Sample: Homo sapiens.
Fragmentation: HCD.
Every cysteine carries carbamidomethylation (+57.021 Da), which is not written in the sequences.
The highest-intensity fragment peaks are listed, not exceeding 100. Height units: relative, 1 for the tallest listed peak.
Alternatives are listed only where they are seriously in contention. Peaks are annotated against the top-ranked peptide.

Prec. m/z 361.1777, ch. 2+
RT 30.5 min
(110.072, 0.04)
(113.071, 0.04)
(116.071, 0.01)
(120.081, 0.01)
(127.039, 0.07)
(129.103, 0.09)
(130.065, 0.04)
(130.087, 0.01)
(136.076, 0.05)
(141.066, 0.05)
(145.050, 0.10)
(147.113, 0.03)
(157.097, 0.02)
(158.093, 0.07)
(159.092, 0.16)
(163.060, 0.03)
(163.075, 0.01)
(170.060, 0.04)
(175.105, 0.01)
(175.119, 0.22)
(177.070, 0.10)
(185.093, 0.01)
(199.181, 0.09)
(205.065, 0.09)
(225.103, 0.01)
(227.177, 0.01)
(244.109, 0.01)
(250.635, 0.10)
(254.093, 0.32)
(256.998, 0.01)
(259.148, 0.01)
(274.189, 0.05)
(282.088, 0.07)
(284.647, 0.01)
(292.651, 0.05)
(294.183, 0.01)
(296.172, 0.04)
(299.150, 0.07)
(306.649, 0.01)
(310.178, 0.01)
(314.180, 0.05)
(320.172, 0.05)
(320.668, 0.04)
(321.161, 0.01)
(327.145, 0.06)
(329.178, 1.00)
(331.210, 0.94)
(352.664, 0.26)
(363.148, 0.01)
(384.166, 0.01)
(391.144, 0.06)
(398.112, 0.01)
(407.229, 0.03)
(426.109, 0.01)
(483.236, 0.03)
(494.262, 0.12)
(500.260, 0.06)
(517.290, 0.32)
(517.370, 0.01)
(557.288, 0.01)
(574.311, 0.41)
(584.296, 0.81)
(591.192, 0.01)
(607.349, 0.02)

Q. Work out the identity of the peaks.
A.
GV-CO internal: 129.103
b2-CH4SO: 141.066
GV internal: 157.097
y1-NH3: 158.093
immonium W: 159.092
y1: 175.119
a2: 177.070
b2: 205.065
GW internal: 244.109
y4-NH3^2: 250.635
y4^2: 259.148
y2: 274.189
y3-NH3: 314.180
b3-CH4SO: 327.145
precursor-CH4SO^2: 329.178
y3: 331.210
precursor-NH3^2: 352.664
a3: 363.148
b4-CH4SO: 384.166
b3: 391.144
b5-CH4SO: 483.236
y4-NH3: 500.260
y4: 517.290
y5-NH3: 557.288
y5: 574.311

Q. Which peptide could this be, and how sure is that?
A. M[Oxidation]GWGVR
Conf.: 99%